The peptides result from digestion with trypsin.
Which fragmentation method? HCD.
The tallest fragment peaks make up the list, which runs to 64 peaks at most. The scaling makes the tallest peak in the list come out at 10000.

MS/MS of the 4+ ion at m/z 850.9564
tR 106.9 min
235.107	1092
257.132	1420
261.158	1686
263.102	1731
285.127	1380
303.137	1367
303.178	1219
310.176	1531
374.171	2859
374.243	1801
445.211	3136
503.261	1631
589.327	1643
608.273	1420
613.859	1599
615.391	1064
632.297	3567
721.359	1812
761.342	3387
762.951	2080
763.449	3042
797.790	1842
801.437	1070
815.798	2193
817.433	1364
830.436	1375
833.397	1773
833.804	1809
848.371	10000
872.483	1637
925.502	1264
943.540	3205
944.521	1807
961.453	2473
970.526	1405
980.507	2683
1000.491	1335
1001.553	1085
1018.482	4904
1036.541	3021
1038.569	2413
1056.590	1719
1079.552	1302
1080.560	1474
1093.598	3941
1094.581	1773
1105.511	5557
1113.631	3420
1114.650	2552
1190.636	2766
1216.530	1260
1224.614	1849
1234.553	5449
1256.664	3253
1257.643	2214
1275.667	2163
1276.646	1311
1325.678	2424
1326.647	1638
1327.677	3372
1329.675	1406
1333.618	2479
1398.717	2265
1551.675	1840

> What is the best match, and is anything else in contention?
1) ILFLGAGEAALGIANLIVLSMVESGLSEEEAQR, probability 0.99

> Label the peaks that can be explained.
m/z 303.18: y2 +QR
m/z 503.26: y4 +EA
m/z 632.30: y5 +E
m/z 761.34: y6 +E
m/z 848.37: y7 +S
m/z 961.45: y8 +L
m/z 1018.48: y9 +G
m/z 1105.51: y10 +S
m/z 1234.55: y11 +E
m/z 1333.62: y12 +V
m/z 1551.68: y14 +SM
m/z 374.24: b3 +ILF
m/z 615.39: b6 +LGA
m/z 801.44: b8 +GE
m/z 872.48: b9 +A
m/z 943.54: b10 +A
m/z 1056.59: b11 +L
m/z 1113.63: b12 +G
m/z 1216.53: y11-H2O
m/z 1079.55: y20-NH3^2
m/z 1256.66: y24-NH3^2
m/z 925.50: b10-H2O
m/z 261.16: internal LF